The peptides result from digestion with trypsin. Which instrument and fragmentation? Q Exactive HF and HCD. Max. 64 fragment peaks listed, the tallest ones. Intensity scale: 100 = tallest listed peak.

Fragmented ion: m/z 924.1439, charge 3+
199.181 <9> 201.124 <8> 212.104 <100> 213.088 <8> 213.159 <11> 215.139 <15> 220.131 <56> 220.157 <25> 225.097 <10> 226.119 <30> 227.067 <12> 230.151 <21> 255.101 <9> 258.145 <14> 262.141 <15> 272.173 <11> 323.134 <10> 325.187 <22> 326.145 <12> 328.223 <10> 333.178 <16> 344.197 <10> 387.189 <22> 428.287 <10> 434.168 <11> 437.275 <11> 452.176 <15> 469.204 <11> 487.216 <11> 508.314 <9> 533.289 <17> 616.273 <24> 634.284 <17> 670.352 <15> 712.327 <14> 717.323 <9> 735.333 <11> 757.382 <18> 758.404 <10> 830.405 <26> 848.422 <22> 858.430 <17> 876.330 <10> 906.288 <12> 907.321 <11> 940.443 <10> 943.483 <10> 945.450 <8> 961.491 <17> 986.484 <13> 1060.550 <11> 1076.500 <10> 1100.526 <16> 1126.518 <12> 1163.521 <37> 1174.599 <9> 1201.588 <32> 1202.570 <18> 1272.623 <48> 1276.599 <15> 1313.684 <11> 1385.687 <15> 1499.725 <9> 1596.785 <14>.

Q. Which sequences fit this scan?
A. EDNKFTILVNPNIATNQTSHSLADK (confident)

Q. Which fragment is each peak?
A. 262.141 y(2), 333.178 y(3), 533.289 y(5), 670.352 y(6), 757.382 y(7), 858.430 y(8), 986.484 y(9), 1100.526 y(10), 1201.588 y(11), 1272.623 y(12), 1499.725 y(14), 1596.785 y(15), 487.216 b(4), 634.284 b(5), 735.333 b(6), 848.422 b(7), 961.491 b(8), 1060.550 b(9), 1174.599 b(10), 1385.687 b(12), 258.145 y(5)-H2O^2, 227.067 b(2)-H2O, 469.204 b(4)-H2O, 616.273 b(5)-H2O, 717.323 b(6)-H2O, 830.405 b(7)-H2O, 943.483 b(8)-H2O, 201.124 int(SL), 212.104 int(NP), 213.159 int(LV), 215.139 int(TI), 225.097 int(SH), 325.187 int(PNI), 326.145 int(NPN), 328.223 int(TIL), 387.189 int(SLAD)

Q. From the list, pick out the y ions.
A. y2, y3, y5, y6, y7, y8, y9, y10, y11, y12, y14 and y15.